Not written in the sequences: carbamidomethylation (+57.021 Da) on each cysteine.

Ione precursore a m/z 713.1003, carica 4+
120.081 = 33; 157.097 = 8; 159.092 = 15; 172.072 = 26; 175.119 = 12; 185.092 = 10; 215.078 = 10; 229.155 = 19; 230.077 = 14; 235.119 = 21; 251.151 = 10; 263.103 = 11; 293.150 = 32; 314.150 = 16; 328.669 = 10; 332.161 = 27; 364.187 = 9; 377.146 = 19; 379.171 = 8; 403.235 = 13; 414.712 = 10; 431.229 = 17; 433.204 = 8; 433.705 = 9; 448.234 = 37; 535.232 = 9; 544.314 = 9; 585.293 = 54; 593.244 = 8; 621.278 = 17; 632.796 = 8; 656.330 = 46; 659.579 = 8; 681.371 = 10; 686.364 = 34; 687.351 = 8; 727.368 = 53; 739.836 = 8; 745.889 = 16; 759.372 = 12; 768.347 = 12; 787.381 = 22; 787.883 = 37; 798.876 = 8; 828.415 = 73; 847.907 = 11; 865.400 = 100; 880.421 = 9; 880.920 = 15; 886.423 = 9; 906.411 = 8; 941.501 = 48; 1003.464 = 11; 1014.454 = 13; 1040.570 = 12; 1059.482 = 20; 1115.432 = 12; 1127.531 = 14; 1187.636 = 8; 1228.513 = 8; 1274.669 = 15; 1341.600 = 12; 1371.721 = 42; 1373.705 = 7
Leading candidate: (+43.01)-GNPGSHFCGGTLIHPSFVLTAAHCLR 99%
Modified residues: carbamylation on the N-terminus
Precursor mass error: +2.5 ppm
Explained intensity: 60%
From protein: Myeloblastin (PRTN3, P24158)
Protein's organism: Homo sapiens
Neutral mass: 2848.372 Da
Peak assignments:
120.081 = 33 [F immonium]; 157.097 = 8 [internal PS-CO]; 159.092 = 15 [?]; 172.072 = 26 [?]; 175.119 = 12 [y1]; 185.092 = 10 [internal PS]; 215.078 = 10 [b2]; 229.155 = 19 [?]; 230.077 = 14 [?]; 235.119 = 21 [internal HP]; 251.151 = 10 [internal IH]; 263.103 = 11 [?]; 293.150 = 32 [y4(2+)]; 314.150 = 16 [internal PSF-H2O]; 328.669 = 10 [y5(2+)]; 332.161 = 27 [internal PSF]; 364.187 = 9 [y6(2+)]; 377.146 = 19 [?]; 379.171 = 8 [internal PGSH]; 403.235 = 13 [?]; 414.712 = 10 [y7(2+)]; 431.229 = 17 [internal PSFV]; 433.204 = 8 [?]; 433.705 = 9 [?]; 448.234 = 37 [y3]; 535.232 = 9 [?]; 544.314 = 9 [internal PSFVL]; 585.293 = 54 [y4]; 593.244 = 8 [b6]; 621.278 = 17 [?]; 632.796 = 8 [?]; 656.330 = 46 [y5]; 659.579 = 8 [y24(4+)]; 681.371 = 10 [?]; 686.364 = 34 [y12(2+)]; 687.351 = 8 [?]; 727.368 = 53 [y6]; 739.836 = 8 [b14(2+)]; 745.889 = 16 [y13-H2O(2+)]; 759.372 = 12 [?]; 768.347 = 12 [?]; 787.381 = 22 [?]; 787.883 = 37 [?]; 798.876 = 8 [?]; 828.415 = 73 [y7]; 847.907 = 11 [?]; 865.400 = 100 [?]; 880.421 = 9 [?]; 880.920 = 15 [?]; 886.423 = 9 [?]; 906.411 = 8 [?]; 941.501 = 48 [y8]; 1003.464 = 11 [?]; 1014.454 = 13 [?]; 1040.570 = 12 [y9]; 1059.482 = 20 [?]; 1115.432 = 12 [b11]; 1127.531 = 14 [?]; 1187.636 = 8 [y10]; 1228.513 = 8 [b12]; 1274.669 = 15 [y11]; 1341.600 = 12 [b13]; 1371.721 = 42 [y12]; 1373.705 = 7 [?]

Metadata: Taxonomy: Homo sapiens. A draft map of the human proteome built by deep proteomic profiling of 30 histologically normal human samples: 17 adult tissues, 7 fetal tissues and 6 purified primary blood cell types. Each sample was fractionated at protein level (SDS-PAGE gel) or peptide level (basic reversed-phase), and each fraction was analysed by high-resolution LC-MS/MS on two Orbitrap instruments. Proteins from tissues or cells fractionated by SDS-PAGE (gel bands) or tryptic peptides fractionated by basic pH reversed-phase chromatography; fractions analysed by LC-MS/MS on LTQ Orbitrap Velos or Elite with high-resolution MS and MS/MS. Enzyme used for proteolysis: trypsin. Fragmentation mode: HCD.